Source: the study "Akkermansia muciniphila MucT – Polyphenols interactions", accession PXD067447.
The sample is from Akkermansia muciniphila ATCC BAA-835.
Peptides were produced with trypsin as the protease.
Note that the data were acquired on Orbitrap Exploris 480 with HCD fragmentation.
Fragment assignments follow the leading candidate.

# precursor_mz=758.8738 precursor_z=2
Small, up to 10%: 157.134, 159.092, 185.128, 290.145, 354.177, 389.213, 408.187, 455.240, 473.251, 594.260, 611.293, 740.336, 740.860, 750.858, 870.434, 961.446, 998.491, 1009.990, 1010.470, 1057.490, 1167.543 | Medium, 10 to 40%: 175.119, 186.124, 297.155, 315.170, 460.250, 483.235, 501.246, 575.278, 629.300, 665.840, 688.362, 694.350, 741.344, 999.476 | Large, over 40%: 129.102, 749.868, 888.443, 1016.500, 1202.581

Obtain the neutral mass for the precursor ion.
Evaluating 2 × (m/z − 1.00728) gives 1515.733 Da.

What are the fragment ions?
157.13 internal AL-CO, 159.09 W immonium, 175.12 y1, 185.13 internal AL, 186.12 internal GK, 290.15 y2, 297.16 b3-H2O, 315.17 b3, 389.21 y3, 460.25 y4, 473.25 a4, 483.24 b4-H2O, 501.25 b4, 575.28 y5, 611.29 b5-H2O, 629.30 b5, 665.84 y11++, 688.36 y6, 694.35 y12++, 740.34 b6-H2O, 749.87 p-H2O++, 870.43 y8-H2O, 888.44 y8, 998.49 y9-H2O, 999.48 y9-NH3, 1016.50 y9, 1057.49 b9, 1202.58 y10

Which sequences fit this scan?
{"EGKWQEALDAVDR": "very high"}

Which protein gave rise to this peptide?
Tetratricopeptide TPR_2 repeat protein (Amuc_0544, B2UP12), residues 45 to 57.

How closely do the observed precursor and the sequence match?
m/z (calc) = 758.8732; error = +0.8 ppm.

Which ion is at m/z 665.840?
m/z 665.840 represents y11++, namely the last 11 residues (KWQEALDAVDR), charge 2+.

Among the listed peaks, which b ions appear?
b3, b4, b5 and b9.